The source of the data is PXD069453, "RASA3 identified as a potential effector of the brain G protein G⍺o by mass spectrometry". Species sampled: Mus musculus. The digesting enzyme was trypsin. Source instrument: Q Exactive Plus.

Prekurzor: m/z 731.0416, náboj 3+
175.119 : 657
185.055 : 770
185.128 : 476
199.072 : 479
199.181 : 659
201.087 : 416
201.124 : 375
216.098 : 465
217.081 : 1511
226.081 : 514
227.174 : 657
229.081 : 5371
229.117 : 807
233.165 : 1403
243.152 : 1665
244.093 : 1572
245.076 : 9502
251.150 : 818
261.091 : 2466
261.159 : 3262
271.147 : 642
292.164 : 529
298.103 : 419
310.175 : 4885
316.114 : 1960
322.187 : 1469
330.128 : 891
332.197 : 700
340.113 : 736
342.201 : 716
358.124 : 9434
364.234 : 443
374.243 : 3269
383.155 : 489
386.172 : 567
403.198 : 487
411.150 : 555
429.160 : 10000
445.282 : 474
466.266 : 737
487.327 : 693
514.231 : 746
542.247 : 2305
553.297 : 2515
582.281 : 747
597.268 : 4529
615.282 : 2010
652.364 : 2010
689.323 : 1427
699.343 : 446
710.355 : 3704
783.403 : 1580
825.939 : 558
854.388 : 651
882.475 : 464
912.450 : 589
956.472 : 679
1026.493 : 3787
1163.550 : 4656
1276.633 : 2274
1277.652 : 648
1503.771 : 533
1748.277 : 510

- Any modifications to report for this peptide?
  Yes, list acetylation on the N-terminus.

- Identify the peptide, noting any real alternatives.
  [Acetyl]-ADEALFLLLHNEMVSGVYK
Confidence: 99%

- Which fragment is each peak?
  185.128 = internal-AL, 199.181 = internal-LL-CO, 201.087 = a2, 216.098 = internal-NE-CO, 217.081 = internal-DE-CO, 226.081 = internal-NE-H2O, 227.174 = internal-LL, 229.081 = b2, 233.165 = internal-LF-CO, 244.093 = internal-NE, 245.076 = internal-DE, 251.150 = internal-LH, 261.091 = internal-EM, 261.159 = internal-LF, 292.164 = y2-H2O, 298.103 = internal-DEA-H2O, 310.175 = y2, 316.114 = internal-DEA, 330.128 = a3, 332.197 = internal-ALF, 340.113 = b3-H2O, 358.124 = b3, 364.234 = internal-LLH, 374.243 = internal-LFL, 411.150 = b4-H2O, 429.160 = b4, 445.282 = internal-ALFL, 466.266 = y4, 487.327 = internal-LFLL, 542.247 = b5, 553.297 = y5, 582.281 = y10²⁺, 652.364 = y6, 783.403 = y7, 912.450 = y8, 1026.493 = y9, 1163.550 = y10, 1276.633 = y11

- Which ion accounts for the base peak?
  The peak at m/z 429.160 comes from b4, that is, the first 4 residues (ADEA), charge 1+.

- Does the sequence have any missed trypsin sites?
  No.

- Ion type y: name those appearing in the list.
  y2, y4, y5, y6, y7, y8, y9, y10 and y11.

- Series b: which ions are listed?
  b2, b3, b4 and b5.